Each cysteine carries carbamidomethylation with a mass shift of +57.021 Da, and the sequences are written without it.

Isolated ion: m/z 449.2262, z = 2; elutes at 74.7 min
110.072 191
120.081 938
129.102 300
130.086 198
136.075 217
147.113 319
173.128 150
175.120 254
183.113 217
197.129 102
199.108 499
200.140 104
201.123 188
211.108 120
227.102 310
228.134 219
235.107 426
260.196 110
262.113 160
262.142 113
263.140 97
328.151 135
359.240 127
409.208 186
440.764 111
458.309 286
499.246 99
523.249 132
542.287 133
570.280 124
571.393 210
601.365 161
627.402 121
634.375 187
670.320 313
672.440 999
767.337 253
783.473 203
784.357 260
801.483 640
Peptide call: LNFNFDK, 0.99
Molecular formula: C42H60N10O12
Calculated mass: 896.4392 Da
Precursor mass error: -1.5 ppm
Matched intensity: 35%
Bond coverage: 6 of 6
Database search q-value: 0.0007
Order not fixed by the main ion series: none
Fragment annotation:
110.072 191 none
120.081 938 imm F
129.102 300 y1-H2O
130.086 198 y1-NH3
136.075 217 none
147.113 319 y1
173.128 150 none
175.120 254 none
183.113 217 none
197.129 102 none
199.108 499 none
200.140 104 a2
201.123 188 none
211.108 120 b2-NH3
227.102 310 none
228.134 219 b2
235.107 426 none
260.196 110 none
262.113 160 none
262.142 113 y2
263.140 97 none
328.151 135 none
359.240 127 none
409.208 186 y3
440.764 111 none
458.309 286 none
499.246 99 none
523.249 132 y4
542.287 133 none
570.280 124 none
571.393 210 none
601.365 161 none
627.402 121 none
634.375 187 none
670.320 313 y5
672.440 999 none
767.337 253 y6-NH3
783.473 203 none
784.357 260 y6
801.483 640 none

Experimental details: The digestion used trypsin. Fragment ions were generated by HCD.